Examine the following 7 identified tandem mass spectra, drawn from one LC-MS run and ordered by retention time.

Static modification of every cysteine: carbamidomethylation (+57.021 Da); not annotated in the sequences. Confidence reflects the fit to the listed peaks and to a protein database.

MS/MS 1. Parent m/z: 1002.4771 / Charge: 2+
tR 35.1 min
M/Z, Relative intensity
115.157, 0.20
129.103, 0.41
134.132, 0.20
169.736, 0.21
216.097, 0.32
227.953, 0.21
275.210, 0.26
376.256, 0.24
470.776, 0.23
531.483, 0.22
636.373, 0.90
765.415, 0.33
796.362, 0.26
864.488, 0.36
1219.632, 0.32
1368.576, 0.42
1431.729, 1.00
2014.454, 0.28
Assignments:
| m/z | ion |
|---|---|
| 275.210 | y2+ |
| 376.256 | y3+ |
| 636.373 | y5+ |
| 765.415 | y6+ |
| 864.488 | y7+ |
| 1219.632 | y10+ |
| 1431.729 | y12+ |
| 216.097 | b2+ |
| 1368.576 | b13+ |
| 129.103 | y1-H2O+ |
Best match: SQNGGEPDFHAVEPYTKK (confidence 90%)
Formula: C88H130N24O30
Backbone bonds with an ion: 8 of 17
Protein: Signal transducer and activator of transcription 1-alpha/beta (STAT1, P42224)
Protein's organism: Homo sapiens
Neutral mass: 2002.940 Da
Order not fixed by the main ion series: S1-Q2, N3-E6, P7-D8, F9-A11, P14-Y15

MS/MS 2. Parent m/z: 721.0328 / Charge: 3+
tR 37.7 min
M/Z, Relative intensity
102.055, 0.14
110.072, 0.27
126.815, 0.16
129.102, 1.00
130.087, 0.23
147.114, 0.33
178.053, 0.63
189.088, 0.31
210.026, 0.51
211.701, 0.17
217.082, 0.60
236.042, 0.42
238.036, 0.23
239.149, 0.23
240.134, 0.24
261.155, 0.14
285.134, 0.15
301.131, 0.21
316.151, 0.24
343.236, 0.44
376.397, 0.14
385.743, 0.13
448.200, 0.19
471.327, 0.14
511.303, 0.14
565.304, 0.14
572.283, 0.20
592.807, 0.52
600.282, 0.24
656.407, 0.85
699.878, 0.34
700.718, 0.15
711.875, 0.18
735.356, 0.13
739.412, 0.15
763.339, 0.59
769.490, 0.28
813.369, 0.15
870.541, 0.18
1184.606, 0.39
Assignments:
| m/z | ion |
|---|---|
| 147.114 | y1+ |
| 343.236 | y3+ |
| 471.327 | y4+ |
| 656.407 | y6+ |
| 769.490 | y7+ |
| 870.541 | y8+ |
| 565.304 | y11++ |
| 699.878 | y14++ |
| 217.082 | b2+ |
| 316.151 | b3+ |
| 600.282 | b5+ |
| 763.339 | b6+ |
| 129.102 | y1-H2O+ |
| 130.087 | y1-NH3+ |
| 189.088 | a2+ |
| 572.283 | a5+ |
| 285.134 | internal FH |
| 301.131 | internal HY |
| 448.200 | internal FHY |
| 102.055 | Imm-E |
| 110.072 | Imm-H |
Best match: SEVFHYPTAGDSTLGQKPVK (confidence 99%)
Formula: C97H149N25O31
Backbone bonds with an ion: 11 of 19
Neutral mass: 2160.077 Da
Order not fixed by the main ion series: S1-E2, F4-H5, P7-A9, G10-S12, G15-Q16, P18-V19

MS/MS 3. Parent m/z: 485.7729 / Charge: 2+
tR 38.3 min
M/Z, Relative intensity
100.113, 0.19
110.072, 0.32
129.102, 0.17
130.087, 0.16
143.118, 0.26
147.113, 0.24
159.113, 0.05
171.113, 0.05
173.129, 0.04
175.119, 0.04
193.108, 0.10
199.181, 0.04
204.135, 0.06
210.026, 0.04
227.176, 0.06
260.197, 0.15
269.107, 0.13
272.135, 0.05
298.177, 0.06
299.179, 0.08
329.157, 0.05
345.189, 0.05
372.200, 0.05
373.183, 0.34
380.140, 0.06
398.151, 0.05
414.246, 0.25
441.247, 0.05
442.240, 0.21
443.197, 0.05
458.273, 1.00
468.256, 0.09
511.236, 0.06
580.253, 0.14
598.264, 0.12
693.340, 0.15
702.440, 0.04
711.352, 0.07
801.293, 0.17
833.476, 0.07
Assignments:
| m/z | ion |
|---|---|
| 147.113 | y1+ |
| 260.197 | y2+ |
| 702.440 | y6+ |
| 833.476 | y7+ |
| 269.107 | b2+ |
| 398.151 | b3+ |
| 511.236 | b4+ |
| 598.264 | b5+ |
| 711.352 | b6+ |
| 129.102 | y1-H2O+ |
| 130.087 | y1-NH3+ |
| 380.140 | b3-H2O+ |
| 580.253 | b5-H2O+ |
| 693.340 | b6-H2O+ |
| 110.072 | Imm-H |
Best match: HMEISIIK (confidence 99%)
Formula: C43H75N11O12S
Backbone bonds with an ion: 7 of 7
Neutral mass: 969.531 Da
Order not fixed by the main ion series: none

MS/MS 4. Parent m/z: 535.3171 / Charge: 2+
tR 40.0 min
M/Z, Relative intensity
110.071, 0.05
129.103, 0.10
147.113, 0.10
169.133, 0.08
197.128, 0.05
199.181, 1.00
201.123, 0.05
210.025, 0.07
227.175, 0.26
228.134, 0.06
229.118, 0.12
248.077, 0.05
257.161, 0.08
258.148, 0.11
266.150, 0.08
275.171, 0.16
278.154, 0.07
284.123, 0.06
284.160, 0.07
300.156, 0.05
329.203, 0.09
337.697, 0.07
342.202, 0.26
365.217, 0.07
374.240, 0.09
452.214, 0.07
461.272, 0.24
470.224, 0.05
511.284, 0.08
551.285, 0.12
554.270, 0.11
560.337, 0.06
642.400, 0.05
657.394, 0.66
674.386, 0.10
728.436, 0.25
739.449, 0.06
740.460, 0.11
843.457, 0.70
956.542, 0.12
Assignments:
| m/z | ion |
|---|---|
| 147.113 | y1+ |
| 275.171 | y2+ |
| 374.240 | y3+ |
| 461.272 | y4+ |
| 560.337 | y5+ |
| 657.394 | y6+ |
| 329.203 | y6++ |
| 728.436 | y7+ |
| 843.457 | y8+ |
| 956.542 | y9+ |
| 227.175 | b2+ |
| 342.202 | b3+ |
| 129.103 | y1-H2O+ |
| 257.161 | y2-H2O+ |
| 258.148 | y2-NH3+ |
| 199.181 | a2+ |
| 169.133 | internal PV-CO |
| 197.128 | internal PV |
| 201.123 | internal LD-CO |
| 228.134 | internal VQ |
| 229.118 | internal LD |
| 266.150 | internal PVS-H2O |
| 284.123 | internal DAP |
| 284.160 | internal PVS |
| 300.156 | internal LDA |
| 511.284 | internal PVSVQ |
Best match: LLDAPVSVQK (confidence 99%)
Formula: C48H84N12O15
Backbone bonds with an ion: 9 of 9
Neutral mass: 1068.620 Da
Order not fixed by the main ion series: none

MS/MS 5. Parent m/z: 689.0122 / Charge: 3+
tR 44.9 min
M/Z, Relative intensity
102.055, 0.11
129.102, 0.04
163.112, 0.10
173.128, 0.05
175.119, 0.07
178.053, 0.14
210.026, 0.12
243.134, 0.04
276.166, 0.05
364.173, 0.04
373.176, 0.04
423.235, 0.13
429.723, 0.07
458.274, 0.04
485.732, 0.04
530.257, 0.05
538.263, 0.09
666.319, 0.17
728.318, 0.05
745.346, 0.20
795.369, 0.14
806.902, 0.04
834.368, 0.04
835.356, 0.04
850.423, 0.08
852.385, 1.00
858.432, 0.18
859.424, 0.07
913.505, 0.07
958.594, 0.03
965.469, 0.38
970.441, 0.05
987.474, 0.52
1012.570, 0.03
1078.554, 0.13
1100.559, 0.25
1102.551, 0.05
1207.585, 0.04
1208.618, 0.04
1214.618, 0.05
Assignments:
| m/z | ion |
|---|---|
| 175.119 | y1+ |
| 276.166 | y2+ |
| 423.235 | y3+ |
| 538.263 | y4+ |
| 666.319 | y5+ |
| 795.369 | y6+ |
| 852.385 | y7+ |
| 965.469 | y8+ |
| 1078.554 | y9+ |
| 1207.585 | y10+ |
| 530.257 | b5+ |
| 745.346 | b7+ |
| 373.176 | b7++ |
| 858.432 | b8+ |
| 429.723 | b8++ |
| 987.474 | b9+ |
| 1100.559 | b10+ |
| 834.368 | y7-H2O+ |
| 835.356 | y7-NH3+ |
| 728.318 | b7-NH3+ |
| 364.173 | b7-H2O++ |
| 970.441 | b9-NH3+ |
| 485.732 | b9-NH3++ |
| 243.134 | internal IE |
| 102.055 | Imm-E |
Best match: KGESQTNIEILGEQDFTR (confidence 99%)
Formula: C87H141N25O33
Backbone bonds with an ion: 12 of 17
Neutral mass: 2064.015 Da
Order not fixed by the main ion series: K1-Q5, T6-N7

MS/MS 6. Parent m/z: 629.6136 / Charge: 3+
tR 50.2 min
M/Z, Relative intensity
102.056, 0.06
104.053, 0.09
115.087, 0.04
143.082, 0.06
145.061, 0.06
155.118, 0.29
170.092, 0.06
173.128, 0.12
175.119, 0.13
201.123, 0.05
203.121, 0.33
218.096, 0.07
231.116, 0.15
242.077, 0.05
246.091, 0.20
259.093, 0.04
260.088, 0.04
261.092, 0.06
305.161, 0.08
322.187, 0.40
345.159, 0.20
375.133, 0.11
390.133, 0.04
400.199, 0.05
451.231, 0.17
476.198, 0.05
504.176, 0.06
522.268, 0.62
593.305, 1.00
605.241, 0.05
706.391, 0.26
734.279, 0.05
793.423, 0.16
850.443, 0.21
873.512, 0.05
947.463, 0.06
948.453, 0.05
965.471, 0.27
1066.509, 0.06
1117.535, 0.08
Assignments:
| m/z | ion |
|---|---|
| 1066.509 | y10+ |
| 231.116 | b2+ |
| 345.159 | b3+ |
| 476.198 | b4+ |
| 605.241 | b5+ |
| 734.279 | b6+ |
| 203.121 | a2+ |
| 102.056 | Imm-E |
| 104.053 | Imm-M |
Best match: VMNMEESNNGSLSAEFK (confidence 90%)
Formula: C77H123N21O30S2
Backbone bonds with an ion: 6 of 16
Protein: Signal transducer and activator of transcription 3 (STAT3, P40763)
Protein's organism: Homo sapiens
Neutral mass: 1885.819 Da
Order not fixed by the main ion series: V1-M2, N8-K17

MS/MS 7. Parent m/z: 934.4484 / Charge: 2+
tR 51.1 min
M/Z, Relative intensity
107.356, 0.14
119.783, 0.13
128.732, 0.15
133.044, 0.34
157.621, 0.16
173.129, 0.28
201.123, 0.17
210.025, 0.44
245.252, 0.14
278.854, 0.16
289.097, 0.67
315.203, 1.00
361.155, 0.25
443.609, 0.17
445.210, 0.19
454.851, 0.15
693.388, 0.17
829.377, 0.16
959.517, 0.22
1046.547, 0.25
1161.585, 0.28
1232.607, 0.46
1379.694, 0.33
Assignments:
| m/z | ion |
|---|---|
| 315.203 | y3+ |
| 959.517 | y9+ |
| 1046.547 | y10+ |
| 1161.585 | y11+ |
| 1232.607 | y12+ |
| 1379.694 | y13+ |
| 201.123 | b2+ |
| 361.155 | b3+ |
| 173.129 | a2+ |
| 289.097 | internal CQ |
| 445.210 | internal PEFA |
| 133.044 | Imm-C(cam) |
Best match: SLCQFADSPEFASIPAK (confidence 99%)
Formula: C83H126N20O27S
Backbone bonds with an ion: 8 of 16
Neutral mass: 1866.882 Da
Order not fixed by the main ion series: S1-L2, P9-I14, P15-K17

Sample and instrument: Proteins were digested with trypsin. Instrument: Q Exactive (fragmentation by HCD).